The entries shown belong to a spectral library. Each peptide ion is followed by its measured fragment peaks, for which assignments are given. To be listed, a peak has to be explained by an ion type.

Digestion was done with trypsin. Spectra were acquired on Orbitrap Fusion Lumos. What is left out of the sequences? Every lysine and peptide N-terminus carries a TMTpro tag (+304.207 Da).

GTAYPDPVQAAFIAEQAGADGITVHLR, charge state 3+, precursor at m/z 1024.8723
175.119 5 y1
200.103 10 int. QA
213.087 10 int. PD
271.139 10 int. QAA
310.140 4 int. PDP
325.186 27 int. PVQ
332.197 4 int. AFI
362.234 4 b1
396.224 8 int. PVQA
408.234 6 y3-NH3
409.208 5 int. PDPV
425.261 9 y3
467.259 7 int. PVQAA
534.318 22 b3
537.267 11 int. PDPVQ
625.377 10 y5
697.383 100 b4
795.482 43 y7
909.462 93 b6
981.551 9 y9
1038.564 44 y10
1105.583 40 b8
1109.601 30 y11
1220.644 6 y12-NH3
1233.641 9 b9
1237.655 21 y12
1305.682 4 y25++
1348.694 7 y13-H2O
1366.703 19 y13
1375.710 9 b11
1437.744 36 y14
1550.817 10 y15
1551.831 11 y15 iso1
1697.907 11 y16
1768.940 6 y17
Conf.: very strong, 99%

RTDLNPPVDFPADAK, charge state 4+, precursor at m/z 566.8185
120.080 14 immonium F
284.123 7 int. PAD
305.214 4 whole tag
339.201 5 b3++
409.207 9 int. PPVD
451.319 36 y1
452.760 32 b5++
501.285 8 b6++
522.356 20 y2
637.385 17 y3
656.861 100 b9++
708.420 8 y4
730.395 16 b10++
805.474 8 y5
904.512 43 b5
Conf.: very strong, 99%